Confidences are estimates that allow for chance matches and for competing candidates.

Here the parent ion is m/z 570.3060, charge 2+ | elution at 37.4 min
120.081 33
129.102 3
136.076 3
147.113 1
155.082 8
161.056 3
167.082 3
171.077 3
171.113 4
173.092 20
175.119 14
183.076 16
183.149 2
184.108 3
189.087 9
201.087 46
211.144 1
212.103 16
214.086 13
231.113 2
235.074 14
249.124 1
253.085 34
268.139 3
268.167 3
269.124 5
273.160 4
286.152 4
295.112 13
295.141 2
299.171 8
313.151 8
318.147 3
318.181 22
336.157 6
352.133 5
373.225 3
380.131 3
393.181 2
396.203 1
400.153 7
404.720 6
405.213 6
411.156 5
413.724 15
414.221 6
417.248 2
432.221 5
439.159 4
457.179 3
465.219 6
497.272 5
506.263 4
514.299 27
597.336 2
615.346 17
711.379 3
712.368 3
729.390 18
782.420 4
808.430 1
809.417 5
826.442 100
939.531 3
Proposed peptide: EAIPNTPLER (prob. 0.99)
Modifications: none | Precursor error: -0.7 ppm | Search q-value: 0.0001 | Source protein: Large ribosomal subunit protein uL14c (rpl14, P56792) | Observed mass: 1138.597 Da | Order taken from the database: E1-A2, L8-E9
What each peak is:
120.081 33 ?
129.102 3 ?
136.076 3 ?
147.113 1 ?
155.082 8 ?
161.056 3 ?
167.082 3 ?
171.077 3 ?
171.113 4 ?
173.092 20 a2+
175.119 14 y1+
183.076 16 b2-H2O+
183.149 2 int(IP-CO)
184.108 3 int(PN-CO)
189.087 9 ?
201.087 46 b2+
211.144 1 int(IP)
212.103 16 int(PN)
214.086 13 ?
231.113 2 ?
235.074 14 ?
249.124 1 ?
253.085 34 ?
268.139 3 ?
268.167 3 ?
269.124 5 ?
273.160 4 ?
286.152 4 y2-H2O+
295.112 13 ?
295.141 2 int(PNT-H2O)
299.171 8 y5-H2O++
313.151 8 int(PNT)
318.147 3 ?
318.181 22 ?
336.157 6 ?
352.133 5 ?
373.225 3 ?
380.131 3 ?
393.181 2 ?
396.203 1 ?
400.153 7 ?
404.720 6 y7-H2O++
405.213 6 y7-NH3++
411.156 5 ?
413.724 15 y7++
414.221 6 ?
417.248 2 y3+
432.221 5 ?
439.159 4 ?
457.179 3 ?
465.219 6 ?
497.272 5 y4-NH3+
506.263 4 ?
514.299 27 y4+
597.336 2 y5-H2O+
615.346 17 y5+
711.379 3 y6-H2O+
712.368 3 y6-NH3+
729.390 18 y6+
782.420 4 ?
808.430 1 y7-H2O+
809.417 5 y7-NH3+
826.442 100 y7+
939.531 3 y8+

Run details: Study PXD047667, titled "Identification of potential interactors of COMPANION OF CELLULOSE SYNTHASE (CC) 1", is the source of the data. The sample comes from Arabidopsis thaliana. Experimental condition: material: seedlings; time: 10 days growth; medium: liquid half-strength Murashige and Skoog with 1% sucrose; extract: microsomal fraction, anti-GFP immunoprecipitation. Enzyme used for proteolysis: trypsin. The instrument was Q Exactive HF, and the fragmentation method was HCD.